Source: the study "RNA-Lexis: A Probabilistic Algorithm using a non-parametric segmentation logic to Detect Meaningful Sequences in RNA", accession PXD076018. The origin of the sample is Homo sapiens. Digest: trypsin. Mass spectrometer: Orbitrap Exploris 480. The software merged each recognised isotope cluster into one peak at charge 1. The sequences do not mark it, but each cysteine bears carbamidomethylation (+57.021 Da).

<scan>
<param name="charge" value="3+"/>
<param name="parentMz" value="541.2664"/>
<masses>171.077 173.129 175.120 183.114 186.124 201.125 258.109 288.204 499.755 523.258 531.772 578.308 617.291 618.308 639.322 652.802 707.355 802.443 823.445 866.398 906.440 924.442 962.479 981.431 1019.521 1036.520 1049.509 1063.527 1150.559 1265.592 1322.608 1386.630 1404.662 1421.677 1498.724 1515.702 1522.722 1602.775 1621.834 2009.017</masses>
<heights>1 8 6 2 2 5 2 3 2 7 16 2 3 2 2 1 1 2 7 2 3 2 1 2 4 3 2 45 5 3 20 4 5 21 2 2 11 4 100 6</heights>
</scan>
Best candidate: VTVGDTSCTGQGPSKK 0.99
PTMs: only the fixed ones
Elemental formula: C65H112N20O26S
Mass error: -0.2 ppm
Bonds covered: 8 of 15
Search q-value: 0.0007
Protein match: RISC-loading complex subunit TARBP2 (TARBP2, Q15633)
Protein's organism: Homo sapiens
Observed mass: 1620.777 Da
Marked peaks: {"1421.677": "y14", "1322.608": "y13", "1522.722": "y15", "173.129": "a2", "1404.662": "y14-NH3", "201.125": "b2", "1150.559": "y11", "1265.592": "y12", "1049.509": "y10", "802.443": "y8", "183.114": "b2-H2O", "652.802": "y13-H2O(2+)", "962.479": "y9"}